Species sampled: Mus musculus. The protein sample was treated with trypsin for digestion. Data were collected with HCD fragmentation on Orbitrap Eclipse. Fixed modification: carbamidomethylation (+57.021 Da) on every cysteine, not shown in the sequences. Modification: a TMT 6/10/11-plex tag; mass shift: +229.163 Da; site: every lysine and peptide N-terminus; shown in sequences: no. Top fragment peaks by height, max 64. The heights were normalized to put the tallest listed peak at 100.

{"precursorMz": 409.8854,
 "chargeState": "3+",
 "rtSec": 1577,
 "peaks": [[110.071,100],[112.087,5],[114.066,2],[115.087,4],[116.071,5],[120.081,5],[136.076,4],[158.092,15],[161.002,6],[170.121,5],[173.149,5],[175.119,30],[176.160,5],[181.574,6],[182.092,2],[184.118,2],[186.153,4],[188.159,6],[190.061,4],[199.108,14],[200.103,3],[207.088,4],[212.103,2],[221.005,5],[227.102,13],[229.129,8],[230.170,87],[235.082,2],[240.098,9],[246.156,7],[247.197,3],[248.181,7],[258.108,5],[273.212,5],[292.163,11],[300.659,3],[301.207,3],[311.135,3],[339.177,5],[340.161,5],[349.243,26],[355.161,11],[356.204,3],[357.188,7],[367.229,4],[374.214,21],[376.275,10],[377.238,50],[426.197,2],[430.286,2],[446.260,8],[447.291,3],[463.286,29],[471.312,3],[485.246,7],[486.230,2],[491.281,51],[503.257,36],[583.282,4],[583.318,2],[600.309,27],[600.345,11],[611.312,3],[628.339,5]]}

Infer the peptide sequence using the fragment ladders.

The neutral mass of the precursor (m/z 409.8854, 3+) is 1226.634 Da.

y ions: C-terminus first, starting mass water plus a proton (19.018):
y1 175.119: +156.101 = R
y2 246.156: +71.037 = A
y3 374.214: +128.058 = Q
y4 503.257: +129.043 = E
y5 600.309: +97.052 = P
End of the y ladder to MH+: 627.33 = a gap of unknown composition

b series, reading in from the N-terminus, initial value a proton (1.007):
b1 377.238: +376.231 = F with the terminal +229.16
b2 491.281: +114.043 = N
b3 628.339: +137.058 = H

The peptide assignment is FNHPEQAR, for which the calculated mass is 1226.636 Da.

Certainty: almost certain
Marked peaks:
- H immonium, 110.071
- R-NH3 immonium, 112.087
- F immonium, 120.081
- y1-NH3, 158.092
- y1, 175.119
- int. PE-CO, 199.108
- int. QA, 200.103
- int. PE, 227.102
- y2-NH3, 229.129
- tag ion, 230.170
- int. EQ-H2O, 240.098
- y2, 246.156
- int. EQ, 258.108
- y5++, 300.659
- a1, 349.243
- int. PEQ, 355.161
- y3-H2O, 356.204
- y3-NH3, 357.188
- y3, 374.214
- b1, 377.238
- int. PEQA, 426.197
- a2, 463.286
- y4-H2O, 485.246
- y4-NH3, 486.230
- b2, 491.281
- y4, 503.257
- y5-NH3, 583.282
- y5, 600.309
- a3, 600.345
- b3-NH3, 611.312
- b3, 628.339